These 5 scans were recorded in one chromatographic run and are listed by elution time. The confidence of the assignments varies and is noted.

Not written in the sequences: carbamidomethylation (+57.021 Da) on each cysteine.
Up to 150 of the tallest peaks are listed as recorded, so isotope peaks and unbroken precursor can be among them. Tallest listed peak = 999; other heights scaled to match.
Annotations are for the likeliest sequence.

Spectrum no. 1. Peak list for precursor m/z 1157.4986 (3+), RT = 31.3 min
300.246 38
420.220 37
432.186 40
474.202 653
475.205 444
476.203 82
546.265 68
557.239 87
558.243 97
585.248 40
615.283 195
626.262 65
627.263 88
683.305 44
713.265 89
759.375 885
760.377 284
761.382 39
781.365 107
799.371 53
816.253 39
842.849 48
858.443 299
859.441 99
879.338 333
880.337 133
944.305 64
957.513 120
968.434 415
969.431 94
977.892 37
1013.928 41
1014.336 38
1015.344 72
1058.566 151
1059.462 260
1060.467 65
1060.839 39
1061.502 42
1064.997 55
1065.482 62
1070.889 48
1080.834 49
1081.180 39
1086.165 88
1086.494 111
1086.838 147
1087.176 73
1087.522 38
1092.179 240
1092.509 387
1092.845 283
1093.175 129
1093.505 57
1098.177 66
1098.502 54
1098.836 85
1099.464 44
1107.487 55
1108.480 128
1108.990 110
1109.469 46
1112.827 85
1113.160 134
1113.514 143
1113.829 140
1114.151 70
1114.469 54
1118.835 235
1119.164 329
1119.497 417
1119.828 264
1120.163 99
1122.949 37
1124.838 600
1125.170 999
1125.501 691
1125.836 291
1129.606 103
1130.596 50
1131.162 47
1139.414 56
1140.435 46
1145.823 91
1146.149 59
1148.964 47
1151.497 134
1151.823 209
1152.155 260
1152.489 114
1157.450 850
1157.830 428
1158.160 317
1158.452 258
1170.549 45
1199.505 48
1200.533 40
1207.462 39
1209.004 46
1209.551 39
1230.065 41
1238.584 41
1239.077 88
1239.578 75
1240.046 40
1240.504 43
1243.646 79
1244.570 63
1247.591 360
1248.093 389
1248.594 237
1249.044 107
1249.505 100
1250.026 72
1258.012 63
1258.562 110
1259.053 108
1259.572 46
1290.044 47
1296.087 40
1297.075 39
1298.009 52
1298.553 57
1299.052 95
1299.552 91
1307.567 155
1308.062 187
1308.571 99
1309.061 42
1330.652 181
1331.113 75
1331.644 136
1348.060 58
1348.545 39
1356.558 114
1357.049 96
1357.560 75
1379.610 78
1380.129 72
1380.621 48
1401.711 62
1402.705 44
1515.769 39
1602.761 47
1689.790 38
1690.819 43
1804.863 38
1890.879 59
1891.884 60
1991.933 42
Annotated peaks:
420.220 → y4
546.265 → b5
615.283 → b6-H3PO4
713.265 → b6
759.375 → y7
760.377 → y7 isotope
761.382 → y7 2nd isotope
858.443 → y8
859.441 → y8 isotope
879.338 → b8-H3PO4
880.337 → b8-H3PO4 isotope
957.513 → y9
1058.566 → y10
1064.997 → y21++
1113.514 → y22-NH3++
1124.838 → precursor-H3PO4+++
1125.170 → precursor-H3PO4+++ isotope
1125.501 → precursor-H3PO4+++ 2nd isotope
1125.836 → precursor-H3PO4+++ 3rd isotope
1129.606 → y11
1151.497 → precursor-H2O+++
1151.823 → precursor-H2O+++ isotope
1152.155 → precursor-H2O+++ 2nd isotope
1152.489 → precursor-H2O+++ 3rd isotope
1170.549 → y23++
1238.584 → y25-H2O++
1239.077 → y25-NH3++
1239.578 → y25-NH3++ isotope
1243.646 → y12
1247.591 → y25++
1248.093 → y25++ isotope
1248.594 → y25++ 2nd isotope
1298.009 → b25-H2O++
1307.567 → b26-H3PO4++
1308.062 → b26-H3PO4++ isotope
1308.571 → b26-H3PO4++ 2nd isotope
1330.652 → y13
1331.644 → y13 isotope
1348.060 → b26-NH3++
1356.558 → b26++
1357.049 → b26++ isotope
1357.560 → b26++ 2nd isotope
1379.610 → y27++
1401.711 → y14
1402.705 → y14 isotope
1515.769 → y15
1602.761 → y16
1689.790 → y17
1890.879 → y19
1891.884 → y19 isotope
1991.933 → y20
Proposed sequence: SSSQRS(+79.97)PS(+79.97)PGPNHTSNSSNASNATVVPQNSSAR
Posterior probability: 0.65
Runners-up: S(+79.97)SSQRSPS(+79.97)PGPNHTSNSSNASNATVVPQNSSAR (confidence 0.30)
The peaks do not settle the modification site.

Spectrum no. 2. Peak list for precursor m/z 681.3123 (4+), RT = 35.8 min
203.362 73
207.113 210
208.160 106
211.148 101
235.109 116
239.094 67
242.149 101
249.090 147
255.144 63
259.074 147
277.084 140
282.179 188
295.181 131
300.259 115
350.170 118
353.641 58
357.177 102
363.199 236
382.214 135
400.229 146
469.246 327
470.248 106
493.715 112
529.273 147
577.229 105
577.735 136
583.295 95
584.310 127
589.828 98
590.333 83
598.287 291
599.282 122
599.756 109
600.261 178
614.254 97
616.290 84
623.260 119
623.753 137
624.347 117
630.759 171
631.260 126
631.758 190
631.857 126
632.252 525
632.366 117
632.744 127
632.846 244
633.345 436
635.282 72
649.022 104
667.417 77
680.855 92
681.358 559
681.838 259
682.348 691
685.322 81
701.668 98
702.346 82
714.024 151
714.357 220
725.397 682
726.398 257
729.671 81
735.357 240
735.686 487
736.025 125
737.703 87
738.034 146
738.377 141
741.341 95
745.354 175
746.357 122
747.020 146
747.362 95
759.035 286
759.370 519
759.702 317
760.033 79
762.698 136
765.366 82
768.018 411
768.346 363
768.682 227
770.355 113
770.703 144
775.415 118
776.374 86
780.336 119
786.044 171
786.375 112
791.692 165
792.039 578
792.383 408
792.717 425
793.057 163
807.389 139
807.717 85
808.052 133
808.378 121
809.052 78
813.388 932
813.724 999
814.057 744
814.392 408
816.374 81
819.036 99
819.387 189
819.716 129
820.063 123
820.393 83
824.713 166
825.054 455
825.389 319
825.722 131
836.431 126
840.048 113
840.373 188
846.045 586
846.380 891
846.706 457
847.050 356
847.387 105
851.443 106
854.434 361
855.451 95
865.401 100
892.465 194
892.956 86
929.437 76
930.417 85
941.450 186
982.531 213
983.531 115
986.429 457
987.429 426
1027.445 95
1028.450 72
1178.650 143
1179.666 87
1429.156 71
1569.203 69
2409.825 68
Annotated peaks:
255.144 → y2-NH3
350.170 → b3
357.177 → VEQ internal
363.199 → y6++
400.229 → y3
529.273 → y4
589.828 → y10++
590.333 → y10++ isotope
685.322 → y17+++
725.397 → y6
726.398 → y6 isotope
768.018 → y19+++
768.346 → y19+++ isotope
768.682 → y19+++ 2nd isotope
791.692 → y20+++
836.431 → y7-H2O
846.045 → y21+++
846.380 → y21+++ isotope
854.434 → y7
892.465 → y15-H3PO4++
941.450 → y15++
982.531 → y8
983.531 → y8 isotope
1178.650 → y10
Proposed sequence: SVYATM(+15.99)GDHENRS(+79.97)PVKEPVEQPR
Posterior probability: 0.95
Runners-up: n/a
Formula: C111H177N34O42PS | Calculated mass: 2721.2218 Da | Intensity explained: 21% | Order taken from the database: S1-V2, T5-M6, G7-D8, H9-S13, P14-V15, P18-V19, Q21-R23

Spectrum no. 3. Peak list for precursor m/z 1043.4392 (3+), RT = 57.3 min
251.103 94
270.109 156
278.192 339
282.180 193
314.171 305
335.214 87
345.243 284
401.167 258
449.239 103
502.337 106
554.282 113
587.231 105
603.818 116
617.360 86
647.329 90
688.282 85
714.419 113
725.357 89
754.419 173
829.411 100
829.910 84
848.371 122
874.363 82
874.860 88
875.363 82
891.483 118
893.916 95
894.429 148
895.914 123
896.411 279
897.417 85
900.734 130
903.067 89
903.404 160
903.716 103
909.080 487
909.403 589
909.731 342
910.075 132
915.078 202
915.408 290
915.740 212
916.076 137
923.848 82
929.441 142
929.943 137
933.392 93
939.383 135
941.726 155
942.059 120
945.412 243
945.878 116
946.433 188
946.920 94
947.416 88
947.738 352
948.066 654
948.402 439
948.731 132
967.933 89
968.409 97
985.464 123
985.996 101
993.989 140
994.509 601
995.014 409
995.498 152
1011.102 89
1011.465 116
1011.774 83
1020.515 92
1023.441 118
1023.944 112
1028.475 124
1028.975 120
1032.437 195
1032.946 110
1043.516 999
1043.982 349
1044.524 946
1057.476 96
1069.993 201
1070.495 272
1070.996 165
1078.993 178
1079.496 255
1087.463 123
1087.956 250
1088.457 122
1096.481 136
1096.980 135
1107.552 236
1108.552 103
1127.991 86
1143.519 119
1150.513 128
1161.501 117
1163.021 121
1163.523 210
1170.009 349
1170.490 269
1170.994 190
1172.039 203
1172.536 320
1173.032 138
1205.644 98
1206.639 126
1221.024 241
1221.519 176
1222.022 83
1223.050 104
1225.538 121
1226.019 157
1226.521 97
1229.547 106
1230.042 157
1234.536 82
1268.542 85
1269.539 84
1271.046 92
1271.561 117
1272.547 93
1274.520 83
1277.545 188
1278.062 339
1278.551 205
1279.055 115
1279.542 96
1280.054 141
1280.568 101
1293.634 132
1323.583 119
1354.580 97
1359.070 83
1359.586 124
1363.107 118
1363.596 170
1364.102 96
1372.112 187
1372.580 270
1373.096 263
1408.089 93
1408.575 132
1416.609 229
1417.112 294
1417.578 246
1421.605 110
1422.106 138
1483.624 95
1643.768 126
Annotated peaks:
270.109 → b3-H2O
401.167 → PSTD internal
502.337 → y4
554.282 → y9++
587.231 → PSTDGE internal
603.818 → y10++
617.360 → y5
647.329 → y11++
688.282 → b7
754.419 → y6
829.411 → y14++
829.910 → y14++ isotope
891.483 → y7
893.916 → y15++
929.441 → y16++
929.943 → y16++ isotope
947.738 → y25+++
948.066 → y25+++ isotope
948.402 → y25+++ 2nd isotope
948.731 → y25+++ 3rd isotope
985.464 → y17-NH3++
1020.515 → y8
1028.475 → y18-H3PO4++
1028.975 → y18-H3PO4++ isotope
1078.993 → y19-H3PO4++
1079.496 → y19-H3PO4++ isotope
1107.552 → y9
1108.552 → y9 isotope
1127.991 → y19++
1143.519 → y20-H3PO4++
1172.039 → y21-H3PO4++
1172.536 → y21-H3PO4++ isotope
1173.032 → y21-H3PO4++ 2nd isotope
1206.639 → y10
1221.024 → y21++
1221.519 → y21++ isotope
1222.022 → y21++ 2nd isotope
1229.547 → y22-H3PO4++
1230.042 → y22-H3PO4++ isotope
1293.634 → y11
1323.583 → y24-H3PO4++
1372.112 → y25-H3PO4++
1372.580 → y24++
Proposed sequence: GTEPSTDGETS(+79.97)EAESNYSVSEHHDTILR
Posterior probability: 0.95
Runners-up: n/a
Formula: C124H191N36O57P | Calculated mass: 3127.2891 Da | Intensity explained: 27% | Order taken from the database: G1-E3, S5-D7, G8-E9, T10-E12, S15-Y17, T25-R28

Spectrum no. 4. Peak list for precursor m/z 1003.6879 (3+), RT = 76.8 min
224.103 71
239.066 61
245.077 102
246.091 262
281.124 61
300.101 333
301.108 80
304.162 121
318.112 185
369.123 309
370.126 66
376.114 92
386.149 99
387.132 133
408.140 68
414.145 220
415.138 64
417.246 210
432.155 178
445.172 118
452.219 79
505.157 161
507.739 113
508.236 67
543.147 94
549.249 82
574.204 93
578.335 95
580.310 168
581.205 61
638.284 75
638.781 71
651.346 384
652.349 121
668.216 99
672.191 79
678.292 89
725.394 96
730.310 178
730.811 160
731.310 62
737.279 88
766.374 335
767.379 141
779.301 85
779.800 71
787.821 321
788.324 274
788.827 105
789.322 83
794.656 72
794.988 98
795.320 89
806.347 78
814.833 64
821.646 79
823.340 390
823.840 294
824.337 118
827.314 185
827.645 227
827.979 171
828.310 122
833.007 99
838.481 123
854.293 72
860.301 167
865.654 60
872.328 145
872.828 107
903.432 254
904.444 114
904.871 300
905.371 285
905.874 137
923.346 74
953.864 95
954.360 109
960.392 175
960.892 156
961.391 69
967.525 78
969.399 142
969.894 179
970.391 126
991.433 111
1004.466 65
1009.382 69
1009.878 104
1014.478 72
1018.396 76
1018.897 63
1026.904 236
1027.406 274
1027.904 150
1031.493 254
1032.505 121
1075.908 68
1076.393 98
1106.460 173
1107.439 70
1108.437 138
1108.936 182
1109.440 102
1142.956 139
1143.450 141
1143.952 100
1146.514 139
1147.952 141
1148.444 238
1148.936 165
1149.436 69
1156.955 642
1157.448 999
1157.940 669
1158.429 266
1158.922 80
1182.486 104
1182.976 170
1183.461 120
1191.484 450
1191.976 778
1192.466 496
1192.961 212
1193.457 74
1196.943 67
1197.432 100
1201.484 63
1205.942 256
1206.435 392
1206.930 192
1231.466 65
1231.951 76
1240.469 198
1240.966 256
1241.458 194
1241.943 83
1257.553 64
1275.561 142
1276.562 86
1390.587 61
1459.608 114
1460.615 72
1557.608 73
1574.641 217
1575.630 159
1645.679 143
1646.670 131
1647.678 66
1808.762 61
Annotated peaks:
245.077 → DE internal
246.091 → MN internal
300.101 → b3-H2O
301.108 → b3-H2O isotope
304.162 → y2
318.112 → b3
408.140 → YDE internal
414.145 → b4-H2O
417.246 → y3
432.155 → b4
452.219 → y7++
507.739 → y8-NH3++
508.236 → y8-NH3++ isotope
543.147 → PS(+79.97)YD internal
580.310 → y4
638.284 → y10++
638.781 → y10++ isotope
651.346 → y5
652.349 → y5 isotope
672.191 → PS(+79.97)YDE internal
730.310 → y12-H3PO4++
730.811 → y12-H3PO4++ isotope
731.310 → y12-H3PO4++ 2nd isotope
766.374 → y6
767.379 → y6 isotope
779.301 → y12++
779.800 → y12++ isotope
787.821 → y13-H3PO4++
788.324 → y13-H3PO4++ isotope
788.827 → y13-H3PO4++ 2nd isotope
789.322 → y13-H3PO4++ 3rd isotope
823.340 → y14-H3PO4++
823.840 → y14-H3PO4++ isotope
824.337 → y14-H3PO4++ 2nd isotope
872.328 → y14++
872.828 → y14++ isotope
903.432 → y7
904.871 → y15-H3PO4++
905.371 → y15-H3PO4++ isotope
905.874 → y15-H3PO4++ 2nd isotope
953.864 → y15++
954.360 → y15++ isotope
969.399 → y16-H3PO4++
969.894 → y16-H3PO4++ isotope
970.391 → y16-H3PO4++ 2nd isotope
1009.382 → y16-H2O++
1009.878 → y16-NH3++
1026.904 → y17-H3PO4++
1027.406 → y17-H3PO4++ isotope
1027.904 → y17-H3PO4++ 2nd isotope
1031.493 → y8
1032.505 → y8 isotope
1108.437 → y18-H3PO4++
1108.936 → y18-H3PO4++ isotope
1109.440 → y18-H3PO4++ 2nd isotope
1146.514 → y9
1240.469 → y20-H3PO4++
1240.966 → y20-H3PO4++ isotope
1241.458 → y20-H3PO4++ 2nd isotope
1257.553 → y10-H2O
1275.561 → y10
1276.562 → y10 isotope
1390.587 → y11
1459.608 → y12-H3PO4
1460.615 → y12-H3PO4 isotope
1574.641 → y13-H3PO4
1645.679 → y14-H3PO4
1646.670 → y14-H3PO4 isotope
1647.678 → y14-H3PO4 2nd isotope
Proposed sequence: EGMNPS(+79.97)YDEYADS(+79.97)DEDQHDAYLER
Posterior probability: 0.98
Runners-up: n/a
Formula: C118H167N31O56P2S | Calculated mass: 3008.0369 Da | Intensity explained: 46% | Order taken from the database: E1-M3, P5-E9, A11-D12, E23-R24

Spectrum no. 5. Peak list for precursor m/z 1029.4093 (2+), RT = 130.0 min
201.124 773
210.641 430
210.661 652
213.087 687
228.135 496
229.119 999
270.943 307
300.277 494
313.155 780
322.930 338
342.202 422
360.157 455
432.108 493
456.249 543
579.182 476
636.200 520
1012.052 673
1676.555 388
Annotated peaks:
201.124 → a2
229.119 → b2
313.155 → y2
342.202 → b3
360.157 → PDF internal
456.249 → b4
Proposed sequence: DILNPDSSM(+15.99)ETS(+79.97)PDFFF
Posterior probability: 0.70
Runners-up: DILNPDSS(+79.97)M(+15.99)ETSPDFFF (confidence 0.10); DILNPDS(+79.97)SM(+15.99)ETSPDFFF (confidence 0.05); DILNPDSSM(+15.99)ET(+79.97)SPDFFF (confidence 0.05)
The peaks do not settle the modification site.

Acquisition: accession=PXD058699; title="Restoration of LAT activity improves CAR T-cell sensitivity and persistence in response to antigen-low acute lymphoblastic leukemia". This one is from Homo sapiens. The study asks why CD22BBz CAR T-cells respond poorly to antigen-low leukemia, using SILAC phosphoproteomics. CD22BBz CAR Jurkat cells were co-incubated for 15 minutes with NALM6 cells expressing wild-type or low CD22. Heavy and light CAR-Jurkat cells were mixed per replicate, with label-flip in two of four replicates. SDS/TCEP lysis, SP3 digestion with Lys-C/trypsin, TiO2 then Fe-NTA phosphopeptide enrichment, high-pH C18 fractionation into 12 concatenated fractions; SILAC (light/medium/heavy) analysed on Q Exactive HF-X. Conditions of this sample: strain: Jurkat (CD22BBz CAR clone) co-incubated with NALM6; material: cells; time: 15 min co-incubation; extract: phosphopeptides (TiO2 and Fe-NTA enrichment); fraction: high pH fraction 5. For digestion, trypsin was used. Spectra were acquired by HCD fragmentation; the instrument was Q Exactive HF-X.